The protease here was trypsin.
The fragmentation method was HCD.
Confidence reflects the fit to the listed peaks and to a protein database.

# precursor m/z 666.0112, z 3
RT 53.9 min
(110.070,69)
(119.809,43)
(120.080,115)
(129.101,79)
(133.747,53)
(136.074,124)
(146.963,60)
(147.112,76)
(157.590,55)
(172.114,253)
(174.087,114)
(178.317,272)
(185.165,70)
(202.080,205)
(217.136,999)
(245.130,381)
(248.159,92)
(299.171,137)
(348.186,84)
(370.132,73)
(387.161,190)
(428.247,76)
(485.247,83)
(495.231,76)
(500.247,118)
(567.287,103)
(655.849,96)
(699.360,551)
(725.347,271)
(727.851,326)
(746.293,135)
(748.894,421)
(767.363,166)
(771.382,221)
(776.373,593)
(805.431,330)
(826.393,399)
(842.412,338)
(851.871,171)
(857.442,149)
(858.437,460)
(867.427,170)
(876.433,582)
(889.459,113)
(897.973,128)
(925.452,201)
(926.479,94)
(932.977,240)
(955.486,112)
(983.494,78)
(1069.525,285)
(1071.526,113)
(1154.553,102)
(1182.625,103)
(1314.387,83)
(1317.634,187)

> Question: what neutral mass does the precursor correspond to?
The expression (m/z − 1.00728) × 3 evaluates to 1995.012 Da.

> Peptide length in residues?
Its length is 20 residues.

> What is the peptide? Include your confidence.
NSGQIVSGAINLATNAHNSK
Assignment confidence: 0.99

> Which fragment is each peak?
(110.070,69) immonium H
(119.809,43) ?
(120.080,115) ?
(129.101,79) y1-H2O
(133.747,53) ?
(136.074,124) ?
(146.963,60) ?
(147.112,76) y1
(157.590,55) ?
(172.114,253) ?
(174.087,114) a2
(178.317,272) ?
(185.165,70) ?
(202.080,205) b2
(217.136,999) ?
(245.130,381) ?
(248.159,92) ?
(299.171,137) int. GQI
(348.186,84) y3
(370.132,73) b4-NH3
(387.161,190) b4
(428.247,76) int. QIVS
(485.247,83) y4
(495.231,76) ?
(500.247,118) b5
(567.287,103) ?
(655.849,96) y13++
(699.360,551) y14++
(725.347,271) b8-H2O
(727.851,326) ?
(746.293,135) ?
(748.894,421) y15++
(767.363,166) ?
(771.382,221) y7
(776.373,593) ?
(805.431,330) y16++
(826.393,399) ?
(842.412,338) y8
(851.871,171) ?
(857.442,149) ?
(858.437,460) ?
(867.427,170) ?
(876.433,582) ?
(889.459,113) y18-NH3++
(897.973,128) y18++
(925.452,201) b19++
(926.479,94) ?
(932.977,240) y19-NH3++
(955.486,112) y9
(983.494,78) ?
(1069.525,285) y10
(1071.526,113) ?
(1154.553,102) ?
(1182.625,103) y11
(1314.387,83) ?
(1317.634,187) ?